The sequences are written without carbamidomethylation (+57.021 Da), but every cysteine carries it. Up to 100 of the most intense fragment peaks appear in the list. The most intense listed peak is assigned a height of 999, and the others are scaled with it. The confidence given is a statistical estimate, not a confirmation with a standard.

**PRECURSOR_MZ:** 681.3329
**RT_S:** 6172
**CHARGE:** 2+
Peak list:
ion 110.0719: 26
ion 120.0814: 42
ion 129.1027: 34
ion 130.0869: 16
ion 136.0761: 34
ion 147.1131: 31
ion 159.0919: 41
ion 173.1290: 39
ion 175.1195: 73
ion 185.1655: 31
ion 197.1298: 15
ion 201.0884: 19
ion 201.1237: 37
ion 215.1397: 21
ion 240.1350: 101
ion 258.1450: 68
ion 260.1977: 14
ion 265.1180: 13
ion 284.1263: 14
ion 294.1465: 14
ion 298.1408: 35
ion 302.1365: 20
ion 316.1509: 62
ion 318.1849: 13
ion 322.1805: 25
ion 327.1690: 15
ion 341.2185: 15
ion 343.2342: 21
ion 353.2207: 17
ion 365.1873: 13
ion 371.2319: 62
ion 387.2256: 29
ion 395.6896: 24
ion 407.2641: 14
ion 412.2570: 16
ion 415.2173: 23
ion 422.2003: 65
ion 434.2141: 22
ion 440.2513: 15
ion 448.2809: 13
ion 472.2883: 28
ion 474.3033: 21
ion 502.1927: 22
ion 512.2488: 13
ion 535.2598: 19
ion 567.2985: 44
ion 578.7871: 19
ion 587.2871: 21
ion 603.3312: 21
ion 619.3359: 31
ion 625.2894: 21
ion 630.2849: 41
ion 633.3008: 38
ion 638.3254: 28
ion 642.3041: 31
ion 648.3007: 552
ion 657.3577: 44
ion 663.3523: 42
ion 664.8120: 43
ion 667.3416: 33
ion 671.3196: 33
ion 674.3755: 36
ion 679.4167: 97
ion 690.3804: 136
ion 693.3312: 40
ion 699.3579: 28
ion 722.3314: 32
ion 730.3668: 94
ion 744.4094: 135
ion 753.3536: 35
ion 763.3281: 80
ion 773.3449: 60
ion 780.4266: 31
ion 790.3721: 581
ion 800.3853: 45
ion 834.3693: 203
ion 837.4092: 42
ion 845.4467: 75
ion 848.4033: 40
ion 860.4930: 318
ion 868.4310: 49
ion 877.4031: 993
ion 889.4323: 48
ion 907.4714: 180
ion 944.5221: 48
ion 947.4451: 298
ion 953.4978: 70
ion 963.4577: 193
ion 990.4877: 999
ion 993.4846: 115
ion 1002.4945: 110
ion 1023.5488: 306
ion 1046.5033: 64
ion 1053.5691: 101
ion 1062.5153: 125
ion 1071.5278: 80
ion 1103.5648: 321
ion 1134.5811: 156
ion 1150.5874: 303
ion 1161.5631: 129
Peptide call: LSDVLADPEGW[Dioxidation]K, highly likely
Elemental formula: C60H92N14O22; Calculated mass: 1360.6511 Da; Mass error: +0.1 ppm; Share of listed intensity explained: 20%; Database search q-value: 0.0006; Source protein: p97 protein (BN1205_055600, B9QIN9); Protein's organism: Toxoplasma gondii
Marked peaks: [(648.30, "y5"), (947.45, "y8"), (834.37, "y7"), (1161.56, "y10"), (763.33, "y6"), (422.20, "y3"), (1046.50, "y9"), (316.15, "b3"), (630.28, "y5-H2O"), (159.09, "immonium W"), (173.13, "a2"), (201.12, "b2"), (298.14, "b3-H2O"), (129.10, "y1-H2O"), (147.11, "y1"), (387.23, "a4"), (415.22, "b4"), (130.09, "y1-NH3"), (365.19, "y2")]

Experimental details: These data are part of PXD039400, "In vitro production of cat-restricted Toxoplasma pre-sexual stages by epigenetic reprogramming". The study covers Homo sapiens and Toxoplasma gondii RH. Conditions of this sample: strain: RH AP2XII-1 mAID / AP2XI-2 mAID; material: infected human foreskin fibroblast cells; genotype: AP2XII-1 and AP2XI-2 conditional double knockdown (auxin-inducible degron); treatment: indole-3-acetic acid (AP2 depletion); time: 48 h; medium: DMEM with 10% fetal bovine serum. The enzyme used for digestion was trypsin. Run on Q Exactive HF.